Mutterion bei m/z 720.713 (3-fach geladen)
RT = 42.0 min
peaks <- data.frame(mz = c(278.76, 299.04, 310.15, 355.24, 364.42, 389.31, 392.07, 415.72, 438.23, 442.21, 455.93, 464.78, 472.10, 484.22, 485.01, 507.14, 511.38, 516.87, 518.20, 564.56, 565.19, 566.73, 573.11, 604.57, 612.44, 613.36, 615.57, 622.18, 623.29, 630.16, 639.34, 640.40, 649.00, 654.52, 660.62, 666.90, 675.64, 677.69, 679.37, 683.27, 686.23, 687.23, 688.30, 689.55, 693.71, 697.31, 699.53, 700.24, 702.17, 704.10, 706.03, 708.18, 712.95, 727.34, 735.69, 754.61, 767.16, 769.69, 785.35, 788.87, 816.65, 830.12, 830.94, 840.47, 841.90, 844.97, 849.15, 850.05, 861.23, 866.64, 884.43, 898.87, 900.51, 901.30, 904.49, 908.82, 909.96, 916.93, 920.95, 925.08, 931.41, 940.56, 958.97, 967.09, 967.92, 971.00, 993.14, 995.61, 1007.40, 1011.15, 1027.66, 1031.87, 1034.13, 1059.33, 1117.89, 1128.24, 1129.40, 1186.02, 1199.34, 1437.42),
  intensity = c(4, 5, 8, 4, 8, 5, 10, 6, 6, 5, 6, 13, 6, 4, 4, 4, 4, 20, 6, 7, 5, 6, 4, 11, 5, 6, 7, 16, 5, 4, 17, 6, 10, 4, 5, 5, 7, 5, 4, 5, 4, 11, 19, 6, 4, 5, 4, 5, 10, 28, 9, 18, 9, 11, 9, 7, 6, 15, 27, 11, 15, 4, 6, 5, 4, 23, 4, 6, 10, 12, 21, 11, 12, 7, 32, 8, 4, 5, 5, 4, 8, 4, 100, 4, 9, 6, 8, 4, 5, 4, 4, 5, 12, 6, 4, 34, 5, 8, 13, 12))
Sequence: QAVPLINPQAPFVGTGMEYK [high]
Modifications: none; Share of listed intensity explained: 26%; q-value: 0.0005; Protein match: DNA-directed RNA polymerase subunit beta (rpoB, A0A2T5IJE2); Residues: 650-669; Observed mass: 2159.117 Da; Order taken from the database: Q1-V3, P4-I6, P8-Q9, P11-F12, T15-M17, Y19-K20
Annotated peaks: b3 (299.04) | y2 (310.15) | y6^2 (364.42) | b10^2 (516.87) | y10^2 (564.56) | b6 (622.18) | b6 13C (623.29) | b12^2 (639.34) | b13^2 (688.30) | y13^2 (712.95) | y14^2 (769.69) | y7 (785.35) | b17^2 (861.23) | y8 (884.43) | y17^2 (931.41) | y10 (1128.24) | y11 (1199.34)

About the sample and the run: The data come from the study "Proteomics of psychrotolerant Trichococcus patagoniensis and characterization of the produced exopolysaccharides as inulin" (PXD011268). Material from Trichococcus patagoniensis was analysed. Recorded for this sample: strain: DSM 18806T; material: cells; treatment: growth at 30 °C; extract: French press lysate, in-gel tryptic digest; fraction: gel slice a. Cleavage enzyme: trypsin. Spectra were acquired by CID fragmentation; the instrument was LTQ Orbitrap. The fragment scans are low resolution (about ±0.5 m/z).